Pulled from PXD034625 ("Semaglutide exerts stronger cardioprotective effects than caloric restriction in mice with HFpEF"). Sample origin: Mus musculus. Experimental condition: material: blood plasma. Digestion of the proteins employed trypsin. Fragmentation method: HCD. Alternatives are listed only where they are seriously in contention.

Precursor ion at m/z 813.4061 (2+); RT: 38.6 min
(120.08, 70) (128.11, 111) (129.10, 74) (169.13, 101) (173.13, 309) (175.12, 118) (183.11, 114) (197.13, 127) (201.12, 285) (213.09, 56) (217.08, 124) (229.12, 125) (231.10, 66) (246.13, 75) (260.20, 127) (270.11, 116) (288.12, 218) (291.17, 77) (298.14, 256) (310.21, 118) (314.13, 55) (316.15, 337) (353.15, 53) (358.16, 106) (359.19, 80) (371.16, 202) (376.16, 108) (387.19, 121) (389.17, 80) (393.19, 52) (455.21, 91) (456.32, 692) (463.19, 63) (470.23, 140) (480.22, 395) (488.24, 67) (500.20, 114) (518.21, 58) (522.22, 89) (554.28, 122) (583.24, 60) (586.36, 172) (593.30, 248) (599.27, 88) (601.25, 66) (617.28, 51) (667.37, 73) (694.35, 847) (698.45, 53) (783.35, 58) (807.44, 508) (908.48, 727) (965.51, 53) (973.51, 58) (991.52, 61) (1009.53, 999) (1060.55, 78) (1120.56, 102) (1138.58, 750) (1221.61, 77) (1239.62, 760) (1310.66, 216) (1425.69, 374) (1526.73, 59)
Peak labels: 175.12 = y1, 393.19 = y2, 480.22 = y3, 593.30 = y4, 694.35 = y5, 807.44 = y6, 908.48 = y7, 1009.53 = y8, 1138.58 = y9, 1239.62 = y10, 1310.66 = y11, 1425.69 = y12, 1526.73 = y13, 201.12 = b2, 316.15 = b3, 387.19 = b4, 488.24 = b5, 617.28 = b6, 376.16 = y2-NH3, 463.19 = y3-NH3, 991.52 = y8-H2O, 1120.56 = y9-H2O, 1221.61 = y10-H2O, 183.11 = b2-H2O, 298.14 = b3-H2O, 470.23 = b5-H2O, 599.27 = b6-H2O, 173.13 = a2, 359.19 = a4, 213.09 = int TE-H2O, 217.08 = int TD, 231.10 = int TE, 270.11 = int TDA-H2O, 288.12 = int TDA, 389.17 = int TDAT
Rank 1: VTDATETTITISW[+31.9898]R
Chance of being right: 90%
Molecular formula: C69H112N18O27; Error: +2.0 ppm; Intensity explained: 73%; Bond coverage: 13 of 13; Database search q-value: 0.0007; Species: Mus musculus; Precursor neutral mass: 1624.798 Da